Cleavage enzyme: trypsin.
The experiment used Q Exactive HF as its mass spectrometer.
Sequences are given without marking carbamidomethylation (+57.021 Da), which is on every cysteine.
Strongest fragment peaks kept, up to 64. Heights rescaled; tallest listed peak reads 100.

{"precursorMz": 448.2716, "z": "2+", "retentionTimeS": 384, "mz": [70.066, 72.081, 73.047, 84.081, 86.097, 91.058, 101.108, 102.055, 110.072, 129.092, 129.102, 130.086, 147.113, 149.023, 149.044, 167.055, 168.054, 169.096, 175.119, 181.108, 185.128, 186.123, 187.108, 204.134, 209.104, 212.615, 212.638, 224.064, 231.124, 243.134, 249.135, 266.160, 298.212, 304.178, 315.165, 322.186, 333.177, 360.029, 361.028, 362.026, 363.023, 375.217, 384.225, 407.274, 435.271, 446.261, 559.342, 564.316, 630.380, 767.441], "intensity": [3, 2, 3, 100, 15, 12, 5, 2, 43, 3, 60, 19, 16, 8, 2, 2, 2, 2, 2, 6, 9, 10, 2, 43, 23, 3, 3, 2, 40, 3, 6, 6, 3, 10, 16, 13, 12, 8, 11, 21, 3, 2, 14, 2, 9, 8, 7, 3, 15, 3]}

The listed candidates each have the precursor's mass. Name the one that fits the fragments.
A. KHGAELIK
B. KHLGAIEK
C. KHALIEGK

Selected: C, KHALIEGK.

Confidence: 99%
Fragment annotation: 147.113 y1 | 204.134 y2 | 333.177 y3 | 446.261 y4 | 559.342 y5 | 630.380 y6 | 767.441 y7 | 384.225 y7++ | 266.160 b2 | 375.217 b7++ | 129.102 y1-H2O | 130.086 y1-NH3 | 186.123 y2-H2O | 187.108 y2-NH3 | 315.165 y3-H2O | 249.135 b2-NH3 | 101.108 a1 | 298.212 internal ALI | 322.186 internal HAL | 435.271 internal HALI | 84.081 immonium K-NH3 | 86.097 immonium L/I | 102.055 immonium E | 110.072 immonium H